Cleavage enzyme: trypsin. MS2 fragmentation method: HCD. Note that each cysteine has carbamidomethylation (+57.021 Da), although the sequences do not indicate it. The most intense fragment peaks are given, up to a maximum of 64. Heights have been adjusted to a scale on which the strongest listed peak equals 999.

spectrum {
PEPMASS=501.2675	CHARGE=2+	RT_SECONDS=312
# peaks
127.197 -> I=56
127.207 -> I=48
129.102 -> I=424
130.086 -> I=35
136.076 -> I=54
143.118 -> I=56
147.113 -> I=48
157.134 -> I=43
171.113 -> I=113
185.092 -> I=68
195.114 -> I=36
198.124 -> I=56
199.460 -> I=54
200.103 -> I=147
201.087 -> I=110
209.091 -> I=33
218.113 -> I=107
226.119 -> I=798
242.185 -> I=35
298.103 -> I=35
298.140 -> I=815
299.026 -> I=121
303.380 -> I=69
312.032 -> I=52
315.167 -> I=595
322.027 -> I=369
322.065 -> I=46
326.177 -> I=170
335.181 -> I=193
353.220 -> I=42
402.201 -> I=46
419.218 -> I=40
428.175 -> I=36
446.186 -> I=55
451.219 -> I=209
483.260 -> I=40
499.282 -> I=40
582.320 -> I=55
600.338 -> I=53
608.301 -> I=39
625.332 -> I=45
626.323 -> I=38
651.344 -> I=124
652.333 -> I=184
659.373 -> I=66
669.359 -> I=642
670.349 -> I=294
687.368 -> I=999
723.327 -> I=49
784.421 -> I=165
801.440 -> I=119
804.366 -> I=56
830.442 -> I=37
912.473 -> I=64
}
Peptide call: KLEQTSPQA
Assignment confidence: 0.99
Precursor error: +1.5 ppm; Intensity explained: 65%; Backbone bonds with an ion: 6 of 8; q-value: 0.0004
Assigned peaks: int(SP) (185.092) | int(PQ-28) (198.124) | y2-18 (200.103) | y2-17 (201.087) | y2 (218.113) | int(PQ) (226.119) | b2 (242.185) | y3-17 (298.140) | y3 (315.167) | b6-18^2 (335.181) | b3-18 (353.220) | y4 (402.201) | int(EQTS) (446.186) | b4 (499.282) | b5-18 (582.320) | b5 (600.338) | a6 (659.373) | b6-18 (669.359) | b6-17 (670.349) | b6 (687.368) | b7 (784.421) | b8 (912.473)